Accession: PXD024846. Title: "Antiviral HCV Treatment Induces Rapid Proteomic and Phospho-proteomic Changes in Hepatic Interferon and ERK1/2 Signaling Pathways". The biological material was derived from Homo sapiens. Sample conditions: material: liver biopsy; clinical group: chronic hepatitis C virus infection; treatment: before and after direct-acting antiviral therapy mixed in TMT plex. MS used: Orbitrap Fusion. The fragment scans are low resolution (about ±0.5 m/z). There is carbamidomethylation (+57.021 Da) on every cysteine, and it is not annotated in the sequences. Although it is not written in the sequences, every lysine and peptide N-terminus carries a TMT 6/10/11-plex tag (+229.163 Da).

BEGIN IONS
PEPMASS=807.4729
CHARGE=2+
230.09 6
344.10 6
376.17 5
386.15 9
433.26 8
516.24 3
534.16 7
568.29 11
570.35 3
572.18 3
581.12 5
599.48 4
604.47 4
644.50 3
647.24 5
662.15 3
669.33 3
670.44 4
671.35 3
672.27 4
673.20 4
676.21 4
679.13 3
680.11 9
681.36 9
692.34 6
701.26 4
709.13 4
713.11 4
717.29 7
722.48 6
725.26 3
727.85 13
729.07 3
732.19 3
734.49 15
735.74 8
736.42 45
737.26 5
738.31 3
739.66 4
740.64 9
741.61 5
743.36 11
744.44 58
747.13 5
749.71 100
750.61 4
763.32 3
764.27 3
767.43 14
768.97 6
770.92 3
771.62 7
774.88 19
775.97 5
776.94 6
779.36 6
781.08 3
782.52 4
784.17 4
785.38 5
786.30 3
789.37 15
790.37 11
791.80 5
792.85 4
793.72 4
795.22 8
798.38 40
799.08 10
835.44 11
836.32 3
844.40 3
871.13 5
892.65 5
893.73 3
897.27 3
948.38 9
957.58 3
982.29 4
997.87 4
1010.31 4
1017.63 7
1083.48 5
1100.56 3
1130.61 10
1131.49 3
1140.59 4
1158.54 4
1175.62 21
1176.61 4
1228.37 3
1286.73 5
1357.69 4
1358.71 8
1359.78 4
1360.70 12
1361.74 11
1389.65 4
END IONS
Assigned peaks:
376.17  y1
433.26  y2
534.16  y3
647.24  y4
734.49  y5
835.44  y6
948.38  y7
386.15  b1
779.36  b4
516.24  y3-H2O
1017.63  y8-H3PO4
1130.61  y9-H3PO4
568.29  b3-H3PO4
681.36  b4-H3PO4
782.52  b5-H3PO4
1083.48  b8-H3PO4
1140.59  b9-H3PO4
798.38  p-H2O²⁺
836.32  y6 M+1
1131.49  y9-H3PO4 M+1
ID: RLS[Phospho]ITSLTGK, probability 99%
Mods: phosphorylation on S3
Calculated monoisotopic mass: 1612.9319 Da
Bond coverage: 8 of 9
Protein: DENN domain-containing protein 5B (DENND5B, Q6ZUT9)
Location: 1074-1083
Precursor neutral mass: 1612.931 Da
Residues whose order the peaks leave open: L2-S3